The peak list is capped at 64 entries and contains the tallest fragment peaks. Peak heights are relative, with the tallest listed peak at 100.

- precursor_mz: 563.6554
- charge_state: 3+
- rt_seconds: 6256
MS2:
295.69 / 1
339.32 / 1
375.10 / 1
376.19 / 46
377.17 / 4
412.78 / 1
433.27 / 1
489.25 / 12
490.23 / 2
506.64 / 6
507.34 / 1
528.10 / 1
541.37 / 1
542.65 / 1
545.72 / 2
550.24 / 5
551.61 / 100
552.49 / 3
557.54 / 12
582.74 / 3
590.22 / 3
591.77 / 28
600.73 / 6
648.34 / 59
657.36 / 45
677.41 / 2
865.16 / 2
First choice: [TMT6plex]-ETLEYFSTLK[TMT6plex], 0.99
Mods: a TMT 6/10/11-plex tag on the N-terminus and a TMT 6/10/11-plex tag on K10 | Chemical formula: C73[13C]8H127N13[15N]2O23 | Calculated mass: 1687.9438 Da | Precursor error: +0.3 ppm | Share of listed intensity explained: 64% | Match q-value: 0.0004 | From protein: Geranylgeranyl transferase type-2 subunit alpha (Rabggta, Q9JHK4) | Organism: Mus musculus | Order not fixed by the main ion series: E1-F6
Fragment assignments:
y1: 376.19
y2: 489.25
y3: 590.22
y4: 677.41
b6++: 506.64
b8++: 600.73
b9++: 657.36
b8-H2O++: 591.77
b9-H2O++: 648.34
parent-H2O+++: 557.54
y1 isotope: 377.17
y2 isotope: 490.23

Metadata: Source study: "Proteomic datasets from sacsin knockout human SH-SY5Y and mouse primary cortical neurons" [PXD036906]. Species of origin: Mus musculus. The study asks how loss of sacsin, the protein mutated in the inherited cerebellar ataxia ARSACS, causes cellular deficits. Sacsin knockout and wild type human SH-SY5Y cells and mouse primary cortical neurons were profiled by proteome, phosphoproteome, kinome and surfaceome analyses. The single run here is a TMT-multiplexed primary neuron proteome search result that combines both genotypes. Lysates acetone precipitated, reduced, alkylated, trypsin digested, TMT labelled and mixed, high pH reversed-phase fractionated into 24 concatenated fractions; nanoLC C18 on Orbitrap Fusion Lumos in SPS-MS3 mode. Proteolysis: trypsin. Frag. method: CID. Expect fragment mass errors of up to 0.5 m/z.